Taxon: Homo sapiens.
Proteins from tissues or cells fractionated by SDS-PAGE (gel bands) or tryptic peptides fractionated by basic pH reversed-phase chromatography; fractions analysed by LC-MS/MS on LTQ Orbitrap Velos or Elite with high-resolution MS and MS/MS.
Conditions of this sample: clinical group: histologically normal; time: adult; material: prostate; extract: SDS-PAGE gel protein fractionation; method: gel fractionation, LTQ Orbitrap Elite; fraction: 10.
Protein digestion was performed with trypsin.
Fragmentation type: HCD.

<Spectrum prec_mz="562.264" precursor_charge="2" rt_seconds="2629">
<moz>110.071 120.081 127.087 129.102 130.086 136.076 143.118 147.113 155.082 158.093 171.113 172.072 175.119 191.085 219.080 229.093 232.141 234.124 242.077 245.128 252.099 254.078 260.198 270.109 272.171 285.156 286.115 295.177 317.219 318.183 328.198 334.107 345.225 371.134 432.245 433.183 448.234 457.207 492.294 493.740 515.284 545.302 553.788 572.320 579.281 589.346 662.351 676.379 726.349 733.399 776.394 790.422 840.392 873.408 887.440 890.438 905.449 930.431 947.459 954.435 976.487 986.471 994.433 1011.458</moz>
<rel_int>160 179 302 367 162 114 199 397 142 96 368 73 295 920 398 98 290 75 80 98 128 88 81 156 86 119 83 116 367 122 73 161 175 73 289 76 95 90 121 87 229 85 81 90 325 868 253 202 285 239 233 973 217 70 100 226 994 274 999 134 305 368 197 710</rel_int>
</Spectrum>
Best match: M(ox)ADGGSPFLGR
Match confidence: confident, 99%
Cleavages seen: 10 of 10
Protein match: Vinexin (SORBS3, O60504)
Residues: 343-353
Protein's organism: Homo sapiens
Precursor neutral mass: 1122.513 Da
Stretches of unproven order: none
Fragment assignments: 175.119 = y1, 232.141 = y2, 345.225 = y3, 492.294 = y4, 589.346 = y5, 295.177 = y5^2+, 676.379 = y6, 733.399 = y7, 790.422 = y8, 905.449 = y9, 976.487 = y10, 219.080 = b2, 334.107 = b3, 158.093 = y1-NH3, 328.198 = y3-NH3, 572.320 = y5-NH3, 887.440 = y9-H2O, 155.082 = b2-CH4SO, 270.109 = b3-CH4SO, 191.085 = a2, 143.118 = internal LG-CO, 171.113 = internal LG, 245.128 = internal PF, 318.183 = internal FLG, 120.081 = imm. F